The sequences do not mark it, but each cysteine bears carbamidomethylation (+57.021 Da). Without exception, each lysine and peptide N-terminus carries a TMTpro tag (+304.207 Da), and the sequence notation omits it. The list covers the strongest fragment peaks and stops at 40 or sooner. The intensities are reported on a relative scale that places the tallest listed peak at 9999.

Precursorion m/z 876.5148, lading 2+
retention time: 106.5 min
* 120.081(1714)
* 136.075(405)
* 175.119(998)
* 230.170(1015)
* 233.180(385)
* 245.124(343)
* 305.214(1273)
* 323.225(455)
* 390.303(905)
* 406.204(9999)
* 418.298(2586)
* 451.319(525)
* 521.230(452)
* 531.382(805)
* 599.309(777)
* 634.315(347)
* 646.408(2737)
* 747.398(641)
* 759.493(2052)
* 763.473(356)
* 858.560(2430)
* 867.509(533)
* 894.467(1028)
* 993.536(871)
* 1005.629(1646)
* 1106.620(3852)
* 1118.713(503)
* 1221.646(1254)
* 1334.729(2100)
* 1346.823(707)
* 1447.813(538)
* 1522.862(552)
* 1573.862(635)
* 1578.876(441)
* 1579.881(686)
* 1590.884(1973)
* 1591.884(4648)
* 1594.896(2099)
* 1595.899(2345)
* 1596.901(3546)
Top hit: LLDLVFLLDGSSR
Reliability: 99%
Calculated monoisotopic mass: 1751.0154 Da
Error: -0.2 ppm
Explained intensity: 65%
Protein: von Willebrand factor (VWF, P04275)
Matched peaks: 175.119 [y1], 406.204 [y4], 521.230 [y5], 634.315 [y6], 747.398 [y7], 894.467 [y8], 993.536 [y9], 1106.620 [y10], 1221.646 [y11], 1334.729 [y12], 418.298 [b1], 531.382 [b2], 646.408 [b3], 759.493 [b4], 858.560 [b5], 1005.629 [b6], 1118.713 [b7], 1346.823 [b9], 245.124 [y2-NH3], 390.303 [a1], 867.509 [p-H2O 2+], 120.081 [imm. F], 305.214 [tag ion]

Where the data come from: Biological source: Homo sapiens. Digested with trypsin. Acquisition: HCD on Orbitrap Exploris 480.